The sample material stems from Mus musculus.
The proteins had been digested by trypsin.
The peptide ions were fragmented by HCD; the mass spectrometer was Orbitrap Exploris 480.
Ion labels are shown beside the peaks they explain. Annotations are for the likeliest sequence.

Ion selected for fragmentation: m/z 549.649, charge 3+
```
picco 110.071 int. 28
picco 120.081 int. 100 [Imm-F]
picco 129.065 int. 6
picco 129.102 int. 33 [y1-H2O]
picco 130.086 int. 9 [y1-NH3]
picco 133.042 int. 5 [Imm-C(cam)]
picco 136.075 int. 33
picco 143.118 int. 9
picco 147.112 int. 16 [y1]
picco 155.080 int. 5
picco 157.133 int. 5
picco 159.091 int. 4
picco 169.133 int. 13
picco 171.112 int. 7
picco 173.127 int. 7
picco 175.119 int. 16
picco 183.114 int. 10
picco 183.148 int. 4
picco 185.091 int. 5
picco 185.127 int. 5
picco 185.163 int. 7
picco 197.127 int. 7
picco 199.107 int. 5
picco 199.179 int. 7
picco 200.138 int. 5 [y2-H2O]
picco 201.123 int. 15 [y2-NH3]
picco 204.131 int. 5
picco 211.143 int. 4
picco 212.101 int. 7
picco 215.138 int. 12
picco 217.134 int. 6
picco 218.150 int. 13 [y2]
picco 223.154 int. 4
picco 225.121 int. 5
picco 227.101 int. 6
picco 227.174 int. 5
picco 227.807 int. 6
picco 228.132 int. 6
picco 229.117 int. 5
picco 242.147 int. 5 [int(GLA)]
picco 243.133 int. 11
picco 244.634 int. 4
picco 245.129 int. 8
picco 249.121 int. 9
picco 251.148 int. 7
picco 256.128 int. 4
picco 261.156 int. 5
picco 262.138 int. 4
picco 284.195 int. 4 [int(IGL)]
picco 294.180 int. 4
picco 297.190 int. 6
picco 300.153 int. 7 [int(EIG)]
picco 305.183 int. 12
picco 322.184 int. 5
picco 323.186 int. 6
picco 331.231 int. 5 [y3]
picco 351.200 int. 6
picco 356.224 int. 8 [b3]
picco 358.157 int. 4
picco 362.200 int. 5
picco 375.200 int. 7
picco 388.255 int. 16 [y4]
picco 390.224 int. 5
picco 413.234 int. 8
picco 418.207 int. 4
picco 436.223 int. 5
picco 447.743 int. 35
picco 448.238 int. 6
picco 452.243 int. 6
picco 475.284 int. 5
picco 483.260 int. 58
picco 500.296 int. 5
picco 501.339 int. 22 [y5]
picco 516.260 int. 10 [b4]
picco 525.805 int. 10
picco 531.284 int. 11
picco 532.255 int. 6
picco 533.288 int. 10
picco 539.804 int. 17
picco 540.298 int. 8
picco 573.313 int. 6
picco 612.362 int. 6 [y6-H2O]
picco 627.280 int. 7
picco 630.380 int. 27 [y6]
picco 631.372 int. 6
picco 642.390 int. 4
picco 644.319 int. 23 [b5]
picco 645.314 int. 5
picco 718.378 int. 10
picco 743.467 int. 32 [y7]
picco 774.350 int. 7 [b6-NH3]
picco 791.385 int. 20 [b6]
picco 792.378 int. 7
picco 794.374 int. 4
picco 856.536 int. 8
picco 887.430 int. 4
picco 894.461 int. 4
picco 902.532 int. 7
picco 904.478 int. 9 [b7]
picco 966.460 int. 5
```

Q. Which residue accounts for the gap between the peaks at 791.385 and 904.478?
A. The spacing of 113.093 matches leucine or isoleucine (L/I), whose residue mass is 113.084.

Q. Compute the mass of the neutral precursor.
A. It is 1645.925 Da, since (m/z − 1.00728) × 3 gives that value.

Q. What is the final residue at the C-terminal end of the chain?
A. K = lysine.

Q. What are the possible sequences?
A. KNIC(cam)QFLIEIGLAK 99%

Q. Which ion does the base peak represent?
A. For m/z 120.081, the assignment is Imm-F: the immonium ion of phenylalanine.

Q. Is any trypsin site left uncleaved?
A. missed=1; after K1.